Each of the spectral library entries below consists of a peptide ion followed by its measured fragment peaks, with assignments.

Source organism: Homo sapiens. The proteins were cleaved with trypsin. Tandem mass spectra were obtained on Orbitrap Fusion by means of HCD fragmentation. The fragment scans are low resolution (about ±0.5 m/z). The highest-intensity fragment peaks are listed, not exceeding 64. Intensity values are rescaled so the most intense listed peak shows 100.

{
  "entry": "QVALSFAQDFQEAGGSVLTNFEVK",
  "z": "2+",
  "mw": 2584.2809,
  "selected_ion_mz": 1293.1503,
  "mz": [129.2, 136.2, 147.2, 159.0, 175.1, 183.1, 200.2, 211.1, 228.2, 246.2, 284.2, 299.2, 330.2, 341.0, 357.1, 367.3, 395.3, 412.3, 459.2, 464.3, 482.3, 486.5, 499.3, 520.3, 522.3, 549.3, 552.9, 568.2, 586.4, 601.4, 636.4, 702.4, 714.4, 717.3, 737.4, 738.4, 772.6, 811.5, 846.5, 847.7, 850.5, 855.4, 907.2, 926.4, 943.6, 949.6, 953.1, 965.4, 1093.5, 1094.4, 1116.3, 1150.7, 1151.6, 1221.7, 1222.7, 1284.6, 1285.5, 1303.1, 1345.1, 1350.6, 1351.7, 1441.5, 1443.9, 1625.9],
  "ab": [67, 29, 50, 27, 44, 50, 39, 30, 70, 29, 30, 94, 31, 28, 40, 29, 56, 44, 32, 47, 51, 45, 28, 31, 43, 23, 40, 32, 53, 27, 35, 27, 36, 26, 73, 37, 29, 26, 26, 24, 78, 24, 24, 29, 25, 33, 33, 27, 34, 31, 28, 100, 62, 79, 33, 57, 36, 26, 31, 33, 39, 25, 32, 25],
  "assignment": ["y1-H2O", "", "y1", "", "", "", "a2", "b2-NH3", "b2", "y2", "", "b3", "", "", "", "", "b4-NH3", "b4", "", "", "b5-NH3", "", "b5", "", "y4", "", "", "", "", "", "y5", "", "", "b7", "y6", "y6 iso1", "", "", "", "", "y7", "", "", "", "b9-NH3", "y8", "", "", "y10", "", "", "y11", "y11 iso1", "y12", "y12 iso1", "precursor-H2O 2+", "", "", "", "y13", "", "", "", "y15"]
}
Confidence in the match: firm

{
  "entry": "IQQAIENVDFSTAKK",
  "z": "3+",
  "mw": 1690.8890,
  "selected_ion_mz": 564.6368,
  "mz": [129.1, 131.2, 136.1, 147.1, 175.1, 185.1, 200.2, 202.1, 225.2, 242.2, 243.2, 250.3, 301.2, 311.2, 313.2, 341.3, 342.2, 370.3, 424.3, 441.4, 448.3, 487.3, 489.3, 499.6, 500.3, 547.5, 555.6, 556.4, 600.4, 621.0, 626.5, 659.4, 662.0, 681.5, 707.5, 717.1, 739.5, 781.6, 796.5, 797.5, 827.5, 828.5, 866.5, 886.6, 888.6, 895.5, 904.4, 914.5, 926.6, 929.5, 981.6, 992.6, 1009.6, 1010.6, 1014.6, 1023.6, 1025.6, 1120.5, 1121.6, 1122.6, 1138.6, 1139.8, 1251.7, 1252.7],
  "ab": [88, 55, 32, 41, 29, 50, 24, 51, 31, 88, 26, 22, 14, 20, 16, 23, 14, 15, 16, 20, 16, 22, 17, 28, 27, 33, 25, 34, 25, 31, 20, 33, 18, 26, 29, 58, 43, 34, 62, 28, 45, 21, 21, 33, 100, 25, 21, 10, 14, 8, 12, 10, 21, 10, 6, 13, 7, 5, 7, 5, 26, 10, 14, 8],
  "assignment": ["y1-H2O", "", "", "y1", "", "", "", "", "b2-NH3", "b2", "", "", "", "", "", "y6 2+", "", "b3", "b4-NH3", "b4", "y8 2+", "", "", "", "", "", "", "", "", "", "y11 2+", "", "y12 2+", "y6", "", "", "", "", "y7", "", "", "", "", "", "", "y8", "", "", "", "", "", "y9-NH3", "y9", "y9 iso1", "", "", "", "y10-H2O", "y10-NH3", "y10-NH3 iso1", "y10", "y10 iso1", "y11", "y11 iso1"]
}
Confidence in the match: firm